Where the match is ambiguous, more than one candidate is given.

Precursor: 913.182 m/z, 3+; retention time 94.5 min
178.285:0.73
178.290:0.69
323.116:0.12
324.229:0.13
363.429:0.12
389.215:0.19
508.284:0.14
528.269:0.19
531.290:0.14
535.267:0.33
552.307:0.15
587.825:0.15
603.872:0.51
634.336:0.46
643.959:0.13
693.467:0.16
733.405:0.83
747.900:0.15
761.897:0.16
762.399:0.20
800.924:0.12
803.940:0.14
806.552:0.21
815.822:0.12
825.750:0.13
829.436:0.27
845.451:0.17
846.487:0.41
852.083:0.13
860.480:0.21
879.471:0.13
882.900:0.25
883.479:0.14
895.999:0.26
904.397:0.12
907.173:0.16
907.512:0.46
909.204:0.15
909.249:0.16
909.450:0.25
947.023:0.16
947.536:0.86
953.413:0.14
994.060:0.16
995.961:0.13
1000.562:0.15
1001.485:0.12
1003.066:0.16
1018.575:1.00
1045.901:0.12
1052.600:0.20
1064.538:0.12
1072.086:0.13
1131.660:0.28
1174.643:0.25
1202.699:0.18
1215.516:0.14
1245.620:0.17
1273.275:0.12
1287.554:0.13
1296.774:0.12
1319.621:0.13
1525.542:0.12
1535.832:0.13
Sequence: AGKPLLIIAEDVEGEALATLVVNTMR[Methyl]
Conf.: very low
Assignments: 324.229 internal-PLL, 535.267 y4, 634.336 y5, 693.467 b7, 733.405 y6, 803.940 b16++, 806.552 b8, 846.487 y7, 860.480 b17++, 895.999 b18++, 907.173 parent-H2O+++, 907.512 parent-NH3+++, 947.536 y8, 994.060 b20-H2O++, 1000.562 y9-H2O, 1003.066 b20++, 1018.575 y9, 1052.600 b21++, 1131.660 y10, 1202.699 y11, 1535.832 b15

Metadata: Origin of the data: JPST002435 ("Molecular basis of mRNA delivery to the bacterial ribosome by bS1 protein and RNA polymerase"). Organism(s): Escherichia coli. Experimental condition: fraction: peptide SEC fraction 5. The peptides result from digestion with trypsin. Tandem mass spectra were obtained on Orbitrap Fusion Lumos by means of HCD fragmentation.